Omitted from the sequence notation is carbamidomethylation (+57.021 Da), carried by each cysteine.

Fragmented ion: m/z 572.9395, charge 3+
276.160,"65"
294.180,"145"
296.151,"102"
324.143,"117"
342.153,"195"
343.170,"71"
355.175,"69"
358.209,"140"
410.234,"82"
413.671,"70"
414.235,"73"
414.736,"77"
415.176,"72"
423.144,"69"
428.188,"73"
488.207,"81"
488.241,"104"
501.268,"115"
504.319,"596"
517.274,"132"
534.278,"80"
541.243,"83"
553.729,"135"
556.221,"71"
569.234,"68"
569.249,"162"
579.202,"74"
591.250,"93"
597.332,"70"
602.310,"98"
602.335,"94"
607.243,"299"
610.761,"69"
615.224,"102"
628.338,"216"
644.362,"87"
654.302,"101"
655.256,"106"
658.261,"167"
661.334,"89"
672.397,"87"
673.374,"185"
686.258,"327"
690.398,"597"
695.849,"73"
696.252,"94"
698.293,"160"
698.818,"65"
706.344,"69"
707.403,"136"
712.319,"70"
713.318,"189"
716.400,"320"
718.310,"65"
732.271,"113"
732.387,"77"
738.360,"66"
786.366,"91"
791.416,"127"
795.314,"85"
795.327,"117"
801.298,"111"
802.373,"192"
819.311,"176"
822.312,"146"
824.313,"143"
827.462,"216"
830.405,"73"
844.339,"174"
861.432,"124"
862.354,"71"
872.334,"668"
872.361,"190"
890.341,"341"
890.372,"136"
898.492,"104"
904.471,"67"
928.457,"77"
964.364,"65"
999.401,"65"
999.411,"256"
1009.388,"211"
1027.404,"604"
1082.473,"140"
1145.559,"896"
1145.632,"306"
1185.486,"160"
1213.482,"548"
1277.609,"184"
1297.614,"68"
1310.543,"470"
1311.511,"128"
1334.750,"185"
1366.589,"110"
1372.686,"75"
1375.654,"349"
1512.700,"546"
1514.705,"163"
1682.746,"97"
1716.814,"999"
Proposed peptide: GFHCE[Methyl]SSAHWPIFK
Est. probability: 85%
Other candidates: none found
Elemental formula: C80H109N21O20S
Calculated monoisotopic mass: 1715.7878 Da
Taxon: Mus musculus
Neutral mass: 1715.797 Da
Residues the ladder does not order: C4-S6, F13-K14
Interpreted peaks:
- 294.180: y2
- 324.143: b3-H2O
- 342.153: b3
- 414.235: y6²⁺
- 414.736: y6²⁺ M+1
- 504.319: y4
- 607.243: b10²⁺
- 673.374: y5-NH3
- 690.398: y5
- 712.319: b12²⁺
- 732.271: b6
- 801.298: b7-H2O
- 819.311: b7
- 827.462: y6
- 830.405: y13²⁺
- 862.354: a8
- 872.334: b8-H2O
- 890.341: b8
- 898.492: y7
- 999.411: a9
- 1009.388: b9-H2O
- 1027.404: b9
- 1185.486: a10
- 1213.482: b10
- 1310.543: b11
- 1375.654: y11
- 1512.700: y12

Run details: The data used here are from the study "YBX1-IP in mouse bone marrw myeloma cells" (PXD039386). In terms of species, the sample is from Mus musculus. Proteins interacting with YBX1 were immunoprecipitated from total lysate of mouse bone marrow myeloma cells using a YBX1 antibody and identified by mass spectrometry. Experimental condition: material: bone marrow myeloma cells; treatment: immunoprecipitation with anti-YBX1 antibody; extract: YBX1 immunoprecipitate, in-gel trypsin digest. Cleavage enzyme: trypsin. Instrument = Q Exactive HF; fragmentation = CID.